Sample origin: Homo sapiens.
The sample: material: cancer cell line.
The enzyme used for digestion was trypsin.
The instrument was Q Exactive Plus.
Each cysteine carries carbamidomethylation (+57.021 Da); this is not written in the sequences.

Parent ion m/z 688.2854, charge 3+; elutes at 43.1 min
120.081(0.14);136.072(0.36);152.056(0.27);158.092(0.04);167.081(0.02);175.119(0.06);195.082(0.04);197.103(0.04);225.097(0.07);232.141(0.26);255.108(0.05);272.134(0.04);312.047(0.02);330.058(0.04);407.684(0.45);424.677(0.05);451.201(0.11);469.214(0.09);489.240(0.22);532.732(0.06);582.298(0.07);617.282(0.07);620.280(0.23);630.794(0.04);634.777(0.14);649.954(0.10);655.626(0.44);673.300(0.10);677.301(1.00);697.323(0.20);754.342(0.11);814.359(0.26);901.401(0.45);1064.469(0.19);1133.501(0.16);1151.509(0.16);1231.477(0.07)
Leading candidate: DRQS(+79.97)LDGFYSHGMGAEGR
Assignment confidence: very high
Molecular formula: C82H124N27O32PS
Error: -1.0 ppm
Bond coverage: 10 of 17
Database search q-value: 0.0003
Protein match: A-kinase anchor protein 13 (AKAP13, Q12802)
Location: 1504-1521
Neutral mass: 2061.834 Da
Order taken from the database: D1-R2, Q3-D6, G7-F8, G14-E16
Assignments:
m/z 175.119: y1
m/z 232.141: y2
m/z 489.240: y5
m/z 620.280: y6
m/z 677.301: y7
m/z 814.359: y8
m/z 407.684: y8++
m/z 901.401: y9
m/z 451.201: y9++
m/z 532.732: y10++
m/z 634.777: y12++
m/z 272.134: b2
m/z 158.092: y1-NH3
m/z 255.108: b2-NH3
m/z 469.214: b4-H3PO4
m/z 582.298: b5-H3PO4
m/z 697.323: b6-H3PO4
m/z 754.342: b7-H3PO4
m/z 1151.509: b10-H3PO4
m/z 1231.477: b10-H2O
m/z 673.300: b12-H3PO4++
m/z 655.626: prec-H3PO4+++
m/z 197.103: int SH-CO
m/z 225.097: int SH
m/z 120.081: Imm-F